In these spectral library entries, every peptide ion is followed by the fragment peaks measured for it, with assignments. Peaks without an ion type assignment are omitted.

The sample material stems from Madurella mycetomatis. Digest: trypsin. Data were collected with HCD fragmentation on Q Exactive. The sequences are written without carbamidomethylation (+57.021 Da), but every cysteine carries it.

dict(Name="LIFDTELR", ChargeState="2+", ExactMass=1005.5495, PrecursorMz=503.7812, ms2={158.092: (0.12, "y1-NH3"), 175.119: (0.30, "y1"), 199.181: (0.67, "a2"), 215.140: (0.08, "internal EL-CO"), 227.175: (0.11, "b2"), 231.098: (0.08, "internal TE"), 243.133: (0.05, "internal EL"), 263.103: (0.11, "internal FD"), 271.176: (0.18, "y2-NH3"), 288.203: (0.44, "y2"), 364.152: (0.08, "internal FDT"), 518.294: (0.71, "y4"), 633.322: (0.25, "y5"), 780.389: (1.00, "y6")})
Confidence: 99%